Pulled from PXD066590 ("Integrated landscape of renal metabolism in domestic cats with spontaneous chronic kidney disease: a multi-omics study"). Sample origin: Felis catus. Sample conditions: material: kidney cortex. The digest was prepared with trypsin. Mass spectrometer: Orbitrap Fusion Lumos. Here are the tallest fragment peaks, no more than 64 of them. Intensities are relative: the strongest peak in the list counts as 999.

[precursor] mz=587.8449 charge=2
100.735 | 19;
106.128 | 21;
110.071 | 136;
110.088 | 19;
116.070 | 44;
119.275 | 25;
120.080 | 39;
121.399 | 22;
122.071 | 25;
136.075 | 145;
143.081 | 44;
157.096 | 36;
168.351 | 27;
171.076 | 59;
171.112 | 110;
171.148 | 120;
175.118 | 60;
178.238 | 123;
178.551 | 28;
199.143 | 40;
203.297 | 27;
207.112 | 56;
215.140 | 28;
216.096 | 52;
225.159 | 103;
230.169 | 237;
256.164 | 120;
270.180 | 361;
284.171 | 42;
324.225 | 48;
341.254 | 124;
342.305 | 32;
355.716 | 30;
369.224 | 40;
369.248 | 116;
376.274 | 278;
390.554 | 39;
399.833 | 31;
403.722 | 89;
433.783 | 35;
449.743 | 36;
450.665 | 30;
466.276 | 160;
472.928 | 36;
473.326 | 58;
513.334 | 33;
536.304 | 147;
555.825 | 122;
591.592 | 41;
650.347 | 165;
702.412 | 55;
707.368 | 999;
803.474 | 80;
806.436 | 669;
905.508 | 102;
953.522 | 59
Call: IGVVVGNC(cam)K(tmt)
Certainty: 99%
Also possible: none in contention
PTMs: carbamidomethylation on C8 and a TMT 6/10/11-plex tag on K9
Error: +0.8 ppm
Matched intensity: 64%
Bond coverage: 7 of 8
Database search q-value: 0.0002
Source protein: Peroxisomal bifunctional enzyme (EHHADH, A0ABI8A615)
Residues: 552-560
Measured neutral mass: 1173.675 Da
Order not shown by the fragments: I1-G2
Peak identities:
157.096,int GV
171.112,b2
171.148,int VV-CO
199.143,int VV
230.169,intact tag
256.164,int GVV
270.180,b3
341.254,a4
369.248,b4
376.274,y1
403.722,y5(2+)
536.304,y2
650.347,y3
707.368,y4
806.436,y5
905.508,y6